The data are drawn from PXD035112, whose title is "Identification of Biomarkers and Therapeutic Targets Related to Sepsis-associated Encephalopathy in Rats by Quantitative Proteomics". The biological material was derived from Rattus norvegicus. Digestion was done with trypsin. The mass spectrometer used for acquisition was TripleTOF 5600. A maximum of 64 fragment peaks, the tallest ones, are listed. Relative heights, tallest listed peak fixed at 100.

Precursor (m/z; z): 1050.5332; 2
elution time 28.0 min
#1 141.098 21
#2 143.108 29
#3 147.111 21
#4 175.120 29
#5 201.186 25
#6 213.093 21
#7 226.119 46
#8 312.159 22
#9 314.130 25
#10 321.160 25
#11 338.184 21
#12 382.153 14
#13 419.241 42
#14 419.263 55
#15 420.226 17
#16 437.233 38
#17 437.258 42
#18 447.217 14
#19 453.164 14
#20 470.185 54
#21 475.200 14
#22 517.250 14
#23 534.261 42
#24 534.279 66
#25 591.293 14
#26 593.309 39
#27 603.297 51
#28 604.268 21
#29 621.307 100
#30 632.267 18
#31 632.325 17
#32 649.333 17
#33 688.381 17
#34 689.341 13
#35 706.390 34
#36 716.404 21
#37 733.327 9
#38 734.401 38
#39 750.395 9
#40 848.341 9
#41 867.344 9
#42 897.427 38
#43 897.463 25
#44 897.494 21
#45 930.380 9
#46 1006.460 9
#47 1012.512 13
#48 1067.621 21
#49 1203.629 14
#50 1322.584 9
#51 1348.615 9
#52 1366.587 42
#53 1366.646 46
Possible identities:
* [iTRAQ8plex]-NDSIPQEDFTPDVYR: 99%
Calculated monoisotopic mass: 2099.0114 Da; Precursor error: +19.2 ppm; Bonds covered: 9 of 14; Organism: Rattus norvegicus; Neutral mass: 2099.052 Da; Order not fixed by the main ion series: P5-D8, F9-T10, P11-D12
Fragment ions: y1 at 175.120 | int PQ at 226.119 | int PDV at 312.159 | y2-NH3 at 321.160 | y2 at 338.184 | y3-H2O at 419.241 | b1 at 419.263 | y3-NH3 at 420.226 | y3 at 437.258 | b2-NH3 at 517.250 | y4-H2O at 534.261 | b2 at 534.279 | a3 at 593.309 | b3-H2O at 603.297 | b3 at 621.307 | y5 at 649.333 | b4 at 734.401 | y7 at 897.463 | y11-H2O at 1348.615 | y11 at 1366.646